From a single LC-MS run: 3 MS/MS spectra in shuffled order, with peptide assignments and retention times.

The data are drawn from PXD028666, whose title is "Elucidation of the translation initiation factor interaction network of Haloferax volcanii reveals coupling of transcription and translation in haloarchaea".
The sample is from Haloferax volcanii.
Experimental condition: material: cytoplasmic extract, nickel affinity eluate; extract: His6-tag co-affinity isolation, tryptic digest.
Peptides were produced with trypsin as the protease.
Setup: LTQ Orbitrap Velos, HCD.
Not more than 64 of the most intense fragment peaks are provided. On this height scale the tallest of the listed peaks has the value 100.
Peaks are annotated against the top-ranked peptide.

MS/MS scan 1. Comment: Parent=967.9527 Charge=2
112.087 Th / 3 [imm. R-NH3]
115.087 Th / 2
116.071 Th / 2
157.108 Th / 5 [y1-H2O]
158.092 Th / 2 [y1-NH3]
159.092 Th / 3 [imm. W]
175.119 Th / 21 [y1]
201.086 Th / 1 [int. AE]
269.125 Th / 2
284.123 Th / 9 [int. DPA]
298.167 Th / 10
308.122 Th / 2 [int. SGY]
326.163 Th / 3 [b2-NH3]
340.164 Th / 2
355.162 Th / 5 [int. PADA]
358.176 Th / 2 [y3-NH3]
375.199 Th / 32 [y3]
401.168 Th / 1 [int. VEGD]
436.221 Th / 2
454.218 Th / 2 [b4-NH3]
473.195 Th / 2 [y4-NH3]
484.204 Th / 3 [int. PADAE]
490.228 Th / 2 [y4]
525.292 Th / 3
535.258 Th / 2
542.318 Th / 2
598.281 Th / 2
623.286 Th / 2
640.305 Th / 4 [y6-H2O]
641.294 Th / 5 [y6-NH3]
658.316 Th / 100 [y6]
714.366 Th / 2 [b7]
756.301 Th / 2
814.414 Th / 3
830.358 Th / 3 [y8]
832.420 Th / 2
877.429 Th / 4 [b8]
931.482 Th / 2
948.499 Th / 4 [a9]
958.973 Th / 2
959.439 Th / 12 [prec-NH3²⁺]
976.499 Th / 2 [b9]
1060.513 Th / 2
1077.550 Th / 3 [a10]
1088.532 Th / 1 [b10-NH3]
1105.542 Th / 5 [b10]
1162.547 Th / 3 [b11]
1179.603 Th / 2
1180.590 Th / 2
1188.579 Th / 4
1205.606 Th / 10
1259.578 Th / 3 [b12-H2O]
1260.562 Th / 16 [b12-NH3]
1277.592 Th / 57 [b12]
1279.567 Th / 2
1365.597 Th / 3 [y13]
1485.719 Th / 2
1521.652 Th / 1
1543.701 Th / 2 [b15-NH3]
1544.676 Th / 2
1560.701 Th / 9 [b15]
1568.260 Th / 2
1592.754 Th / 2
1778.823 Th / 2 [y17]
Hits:
#1 RWAGVSGYVEGDPADAER (prob. 0.99)
Eluted at 68.0 min

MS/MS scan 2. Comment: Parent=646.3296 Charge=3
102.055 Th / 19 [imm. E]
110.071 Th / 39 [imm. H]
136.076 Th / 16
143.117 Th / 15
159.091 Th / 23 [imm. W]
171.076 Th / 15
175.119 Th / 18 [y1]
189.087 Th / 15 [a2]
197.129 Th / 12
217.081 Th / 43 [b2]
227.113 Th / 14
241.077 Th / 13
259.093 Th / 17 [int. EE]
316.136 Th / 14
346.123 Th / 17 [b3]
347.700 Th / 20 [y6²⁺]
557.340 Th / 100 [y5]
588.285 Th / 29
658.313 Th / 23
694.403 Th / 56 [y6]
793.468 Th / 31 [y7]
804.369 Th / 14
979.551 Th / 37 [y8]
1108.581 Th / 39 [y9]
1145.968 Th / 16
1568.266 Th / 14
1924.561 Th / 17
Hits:
#1 TDEELAAVEWVHPTAIR (prob. 0.99)
Eluted at 93.5 min

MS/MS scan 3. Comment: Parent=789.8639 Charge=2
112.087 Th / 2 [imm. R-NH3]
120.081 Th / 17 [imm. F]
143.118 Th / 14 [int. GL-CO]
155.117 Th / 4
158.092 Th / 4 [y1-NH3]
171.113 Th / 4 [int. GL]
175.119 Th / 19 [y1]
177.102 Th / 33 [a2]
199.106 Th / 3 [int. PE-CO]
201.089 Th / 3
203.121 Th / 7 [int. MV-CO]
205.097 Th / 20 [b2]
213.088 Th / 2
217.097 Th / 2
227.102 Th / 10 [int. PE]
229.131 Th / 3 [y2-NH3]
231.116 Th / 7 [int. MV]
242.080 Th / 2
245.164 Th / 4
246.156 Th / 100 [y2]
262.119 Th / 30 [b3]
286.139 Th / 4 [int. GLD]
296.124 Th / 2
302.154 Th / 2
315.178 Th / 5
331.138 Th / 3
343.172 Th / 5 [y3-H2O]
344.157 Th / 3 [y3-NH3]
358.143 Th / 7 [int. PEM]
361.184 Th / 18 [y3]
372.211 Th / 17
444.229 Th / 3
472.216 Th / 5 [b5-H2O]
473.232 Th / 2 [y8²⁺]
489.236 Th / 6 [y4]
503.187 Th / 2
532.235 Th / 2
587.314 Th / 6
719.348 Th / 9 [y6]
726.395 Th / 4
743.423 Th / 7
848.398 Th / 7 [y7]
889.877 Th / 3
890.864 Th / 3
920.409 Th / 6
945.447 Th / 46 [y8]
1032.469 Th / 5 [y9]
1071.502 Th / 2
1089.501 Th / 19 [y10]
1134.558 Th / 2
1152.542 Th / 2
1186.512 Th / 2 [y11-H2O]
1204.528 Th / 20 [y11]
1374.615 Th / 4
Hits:
#1 GFGLDGSPEMVQN[Deamidated]AR (prob. 0.99)
Eluted at 74.3 min